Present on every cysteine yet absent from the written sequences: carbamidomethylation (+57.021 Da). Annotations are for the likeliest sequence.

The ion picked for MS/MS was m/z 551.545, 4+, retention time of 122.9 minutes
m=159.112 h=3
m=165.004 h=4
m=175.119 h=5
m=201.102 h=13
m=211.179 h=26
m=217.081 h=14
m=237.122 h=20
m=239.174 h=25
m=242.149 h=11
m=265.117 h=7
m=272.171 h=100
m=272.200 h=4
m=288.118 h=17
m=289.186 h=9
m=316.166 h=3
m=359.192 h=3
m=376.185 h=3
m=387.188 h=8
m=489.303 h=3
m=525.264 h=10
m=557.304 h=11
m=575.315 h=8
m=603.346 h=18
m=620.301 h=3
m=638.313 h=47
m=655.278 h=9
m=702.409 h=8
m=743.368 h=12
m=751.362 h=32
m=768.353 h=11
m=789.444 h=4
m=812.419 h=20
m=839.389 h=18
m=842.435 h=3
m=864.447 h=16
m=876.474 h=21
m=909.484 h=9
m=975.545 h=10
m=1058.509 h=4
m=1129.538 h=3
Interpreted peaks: 289.186 = y3; 489.303 = y5; 603.346 = y6; 702.409 = y7; 789.444 = y8; 876.474 = y9; 975.545 = y10; 359.192 = b3; 743.368 = b7; 842.435 = b8; 1058.509 = b10; 1129.538 = b11
Proposed sequence: TKEQANAVSEAVVSSVNTVAAK
P(correct): 99%
Alternative assignments: none
PTMs: none | Monoisotopic mass: 2202.1492 Da | Bonds covered: 12 of 21 | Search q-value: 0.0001 | Neutral mass: 2202.151 Da | Stretches of unproven order: T1-E3, Q4-A7, S9-E10, T18-V19, A20-K22

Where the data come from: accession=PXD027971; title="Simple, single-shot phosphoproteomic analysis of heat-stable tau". Organisms in this study: Macaca mulatta and Rattus norvegicus. Recorded for this sample: material: dorsolateral prefrontal cortex; time: 7 years of age; age group: young; extract: heat-stable fraction, total lysate (unenriched). The digest was prepared with trypsin. The instrument in this experiment was Q Exactive.